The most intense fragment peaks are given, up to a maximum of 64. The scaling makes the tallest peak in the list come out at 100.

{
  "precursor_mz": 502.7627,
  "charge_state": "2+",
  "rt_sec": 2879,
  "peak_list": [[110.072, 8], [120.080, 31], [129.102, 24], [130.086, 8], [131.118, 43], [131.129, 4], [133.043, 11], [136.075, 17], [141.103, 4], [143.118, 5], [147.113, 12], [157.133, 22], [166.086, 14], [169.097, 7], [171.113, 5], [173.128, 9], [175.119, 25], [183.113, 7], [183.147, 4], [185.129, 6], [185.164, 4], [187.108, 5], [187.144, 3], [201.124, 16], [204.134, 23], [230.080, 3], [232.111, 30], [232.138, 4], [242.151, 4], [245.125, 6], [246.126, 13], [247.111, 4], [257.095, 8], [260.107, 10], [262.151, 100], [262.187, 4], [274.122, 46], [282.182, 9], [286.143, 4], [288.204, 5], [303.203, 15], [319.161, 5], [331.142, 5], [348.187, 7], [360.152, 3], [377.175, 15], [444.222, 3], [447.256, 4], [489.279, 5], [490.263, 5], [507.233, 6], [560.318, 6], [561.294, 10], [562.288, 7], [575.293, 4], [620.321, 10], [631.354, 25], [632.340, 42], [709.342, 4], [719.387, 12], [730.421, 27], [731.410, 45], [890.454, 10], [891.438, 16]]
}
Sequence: IC[Carbamidomethyl]VAALN[Deamidated]SR
Match confidence: 99%
Mods: carbamidomethylation on C2 and deamidation on N7
Chemical formula: C41H73N13O14S
Precursor error: -1.2 ppm
Backbone bonds with an ion: 8 of 8
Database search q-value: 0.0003
From protein: Aminotransferase (tyrB, Q1LPM2)
Residues: 377-385
Organism: Cupriavidus metallidurans
Measured neutral mass: 1003.511 Da
Fragment assignments: 133.04 [Imm-C(cam)], 175.12 [y1+], 242.15 [internal-VAA], 245.13 [y2-NH3+], 246.13 [a2+], 262.15 [y2+], 274.12 [b2+], 331.14 [internal-C[Carbamidomethyl]VA], 360.15 [y3-NH3+], 377.18 [y3+], 444.22 [b4+], 490.26 [y4+], 561.29 [y5+], 632.34 [y6+], 731.41 [y7+], 891.44 [y8+]

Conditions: Sample organism: Cupriavidus metallidurans CH34. The proteins had been digested by trypsin. Spectra were acquired by HCD fragmentation; the instrument was Orbitrap Exploris 480.